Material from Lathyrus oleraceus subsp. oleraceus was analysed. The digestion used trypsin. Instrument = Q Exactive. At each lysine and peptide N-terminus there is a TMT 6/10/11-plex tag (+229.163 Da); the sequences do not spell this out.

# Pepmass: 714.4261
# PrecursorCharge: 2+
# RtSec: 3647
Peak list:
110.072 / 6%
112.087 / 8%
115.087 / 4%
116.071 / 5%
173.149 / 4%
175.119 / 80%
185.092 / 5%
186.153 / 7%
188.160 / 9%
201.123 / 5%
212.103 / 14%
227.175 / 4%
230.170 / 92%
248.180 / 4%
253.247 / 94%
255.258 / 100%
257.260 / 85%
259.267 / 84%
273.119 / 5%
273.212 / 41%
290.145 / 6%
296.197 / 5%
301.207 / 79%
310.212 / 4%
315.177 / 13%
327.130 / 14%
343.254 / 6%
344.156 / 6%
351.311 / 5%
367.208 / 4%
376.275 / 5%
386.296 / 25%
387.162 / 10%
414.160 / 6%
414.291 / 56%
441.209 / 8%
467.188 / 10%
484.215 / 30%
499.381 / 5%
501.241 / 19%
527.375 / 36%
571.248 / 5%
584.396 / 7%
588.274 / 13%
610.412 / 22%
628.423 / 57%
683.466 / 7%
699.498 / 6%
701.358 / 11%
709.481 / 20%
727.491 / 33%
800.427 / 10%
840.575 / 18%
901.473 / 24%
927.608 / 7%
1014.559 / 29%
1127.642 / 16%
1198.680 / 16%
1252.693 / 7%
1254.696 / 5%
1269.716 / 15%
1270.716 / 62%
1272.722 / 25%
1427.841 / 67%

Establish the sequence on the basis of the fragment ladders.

Precursor neutral mass is 1426.838 Da (m/z 714.4261, charge state 2+).

y series read C-terminus first; origin at water plus a proton (19.018):
y1 175.119: +156.101 = R
y2 290.145: +115.026 = D
y4 501.241: +211.096 = possibly N + P (order not shown)
y5 588.274: +87.033 = S
y6 701.358: +113.084 = L/I
y7 800.427: +99.069 = V
y8 901.473: +101.046 = T
y9 1014.559: +113.086 = L/I
y10 1127.642: +113.083 = L/I
Remaining mass between the last y ion and MH+: 300.20 = A with the terminal +229.16

b series from the N-terminal end, starting value H+ (1.007):
b1 301.207: +300.200 = A with the terminal +229.16
b2 414.291: +113.084 = L/I
b3 527.375: +113.084 = L/I
b4 628.423: +101.048 = T
b5 727.491: +99.068 = V
b6 840.575: +113.084 = L/I
b7 927.608: +87.033 = S

These steps get as far as ALLTVLS(211.096 Da)DR, leaving the gaps open. Each L may be isoleucine.

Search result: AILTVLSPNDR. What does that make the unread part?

- PN: calculated 211.096, observed 211.096
Whole peptide: calculated 1426.835 Da, measured 1426.838.

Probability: 99%
Fragment matches:
y1 175.119
y2 290.145
y4 501.241
y5 588.274
y6 701.358
y7 800.427
y8 901.473
y9 1014.559
y10 1127.642
b1 301.207
b2 414.291
b3 527.375
b4 628.423
b5 727.491
b6 840.575
b7 927.608
y2-NH3 273.119
y3-NH3 387.162
y4-NH3 484.215
y5-NH3 571.248
b4-H2O 610.412
b5-H2O 709.481
a1 273.212
a2 386.296
a3 499.381
a5 699.498
precursor 1427.841
internal SP 185.092
internal TV 201.123
internal PN 212.103
internal IL 227.175
internal PND 327.130
internal SPND 414.160
imm. R-NH3 112.087
intact tag 230.170